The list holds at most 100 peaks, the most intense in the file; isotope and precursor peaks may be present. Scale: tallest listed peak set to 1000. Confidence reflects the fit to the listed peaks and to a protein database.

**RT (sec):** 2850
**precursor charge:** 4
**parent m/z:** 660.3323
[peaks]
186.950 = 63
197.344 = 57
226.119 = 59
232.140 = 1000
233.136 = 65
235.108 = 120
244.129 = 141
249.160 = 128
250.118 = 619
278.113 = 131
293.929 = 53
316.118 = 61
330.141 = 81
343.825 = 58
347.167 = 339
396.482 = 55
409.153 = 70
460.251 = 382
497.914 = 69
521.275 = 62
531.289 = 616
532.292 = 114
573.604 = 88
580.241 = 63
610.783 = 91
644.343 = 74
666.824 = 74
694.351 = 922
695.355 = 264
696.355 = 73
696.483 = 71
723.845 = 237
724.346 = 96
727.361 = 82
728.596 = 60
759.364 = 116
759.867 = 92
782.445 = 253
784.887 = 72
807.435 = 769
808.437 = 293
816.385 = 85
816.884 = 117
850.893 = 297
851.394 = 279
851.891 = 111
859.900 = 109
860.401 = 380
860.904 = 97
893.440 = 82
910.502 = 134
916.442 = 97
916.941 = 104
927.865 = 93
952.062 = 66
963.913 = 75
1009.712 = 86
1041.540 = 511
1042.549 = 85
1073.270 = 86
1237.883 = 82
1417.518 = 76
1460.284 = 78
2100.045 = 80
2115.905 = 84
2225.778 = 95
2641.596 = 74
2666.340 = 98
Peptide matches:
1) KN[+0.9840]AM[+15.9949]FVPHYNLNANSIIYALN[+0.9840]GR [0.85]
2) KNAM[+15.9949]FVPHYN[+0.9840]LNANSIIYALN[+0.9840]GR [0.10]
Modifications: deamidation on N2, oxidation on M4 and deamidation on N21
Formula: C118H180N32O35S
Precursor error: -0.3 ppm
Explained intensity: 68%
Cleavages seen: 12 of 22
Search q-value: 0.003
Neutral mass: 2637.300 Da
Peak labels, assuming the first:
- 232.140: y2
- 694.351: y6
- 807.435: y7
- 250.118: internal YN-CO
- 531.289: y5
- 460.251: y4
- 347.167: y3
- 850.893: b15-H2O++
- 808.437: y7 isotope
- 851.394: b15-H2O++ isotope
- 695.355: y6 isotope
- 723.845: b12++
- 244.129: b2
- 278.113: internal YN
- 235.108: internal YA
- 816.884: b14++ isotope
- 759.364: b13++
- 532.292: y5 isotope
- 851.891: b15-H2O++ 2nd isotope
- 859.900: b15++
- 916.941: b16++ isotope
- 916.442: b16++
- 724.346: b12++ isotope
- 759.867: b13++ isotope
- 573.604: b15+++
- 816.385: b14++
- 330.141: y3-NH3
- 644.343: b6-CH4SO
- 666.824: b11++
- 696.355: y6 2nd isotope
- 226.119: b2-H2O

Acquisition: Organism(s): Glycine max. Recorded for this sample: material: seed (soy ingredient); extract: Tris-HCl urea DTT PVPP buffer, tryptic digest. The protease used was trypsin. Instrument used: Q Exactive. Fragmentation used: HCD.